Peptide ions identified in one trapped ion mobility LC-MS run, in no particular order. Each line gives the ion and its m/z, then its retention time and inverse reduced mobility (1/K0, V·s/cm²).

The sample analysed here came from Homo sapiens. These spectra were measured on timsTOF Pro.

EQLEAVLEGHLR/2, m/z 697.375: 57.3 min, 1/K0 1.034
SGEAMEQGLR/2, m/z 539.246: 25.9 min, 1/K0 0.854
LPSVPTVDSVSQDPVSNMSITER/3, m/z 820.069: 74.3 min, 1/K0 0.957
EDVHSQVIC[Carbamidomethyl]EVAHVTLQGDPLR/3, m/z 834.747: 73.3 min, 1/K0 1.047
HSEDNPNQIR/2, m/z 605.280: 7.8 min, 1/K0 0.882
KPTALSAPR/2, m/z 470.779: 16.0 min, 1/K0 0.837
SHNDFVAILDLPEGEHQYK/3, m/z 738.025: 65.5 min, 1/K0 0.984
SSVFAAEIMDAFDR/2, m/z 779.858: 90.4 min, 1/K0 1.036
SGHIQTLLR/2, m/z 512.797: 28.1 min, 1/K0 0.852
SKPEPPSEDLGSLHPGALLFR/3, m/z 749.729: 66.1 min, 1/K0 1.007
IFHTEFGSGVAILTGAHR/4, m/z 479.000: 61.2 min, 1/K0 0.827
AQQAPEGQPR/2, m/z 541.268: 11.1 min, 1/K0 0.835
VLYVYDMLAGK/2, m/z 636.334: 76.1 min, 1/K0 0.952
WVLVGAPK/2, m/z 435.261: 50.8 min, 1/K0 0.795
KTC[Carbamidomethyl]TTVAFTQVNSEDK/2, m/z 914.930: 33.4 min, 1/K0 1.107